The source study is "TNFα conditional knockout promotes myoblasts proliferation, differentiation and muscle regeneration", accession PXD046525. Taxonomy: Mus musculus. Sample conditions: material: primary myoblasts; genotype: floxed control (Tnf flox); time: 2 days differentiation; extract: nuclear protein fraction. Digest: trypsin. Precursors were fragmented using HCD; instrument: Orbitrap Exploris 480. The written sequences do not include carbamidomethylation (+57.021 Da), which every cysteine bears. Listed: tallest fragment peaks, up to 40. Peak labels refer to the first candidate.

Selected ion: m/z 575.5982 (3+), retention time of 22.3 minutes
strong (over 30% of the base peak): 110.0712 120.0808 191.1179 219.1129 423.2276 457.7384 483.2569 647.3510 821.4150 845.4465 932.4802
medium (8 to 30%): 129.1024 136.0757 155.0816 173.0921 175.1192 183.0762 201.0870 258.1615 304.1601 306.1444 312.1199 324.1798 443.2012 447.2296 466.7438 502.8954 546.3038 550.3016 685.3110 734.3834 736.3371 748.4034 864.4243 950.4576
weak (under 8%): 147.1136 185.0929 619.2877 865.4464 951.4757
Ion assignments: 175.1192 (y(1) +R), 304.1601 (y(2) +E), 619.2877 (y(4) +WE), 443.2012 (y(6)^2 +HE), 685.3110 (y(11)^2), 502.8954 (y(12)^3 +H), 219.1129 (b(2) +FA), 191.1179 (a(2)), 110.0712 (imm. H), 120.0808 (imm. F)
Best hit: FAHGNAELHEWEER (90%)
Modifications: none | Chemical formula: C76H105N23O24 | Precursor mass error: +1.4 ppm | Backbone bonds with an ion: 6 of 13 | Neutral mass: 1723.773 Da | Order not fixed by the main ion series: F1-A2, G4-L8, H9-E10, W11-E12
Likely co-fragmented peptide: AFSPTTVNTGR, charge 2, m/z 575.80; its peaks: 306.1444 (b(3)), 447.2296 (y(4)), 546.3038 (y(5)), 647.3510 (y(6)), 845.4465 (y(8)), 932.4802 (y(9))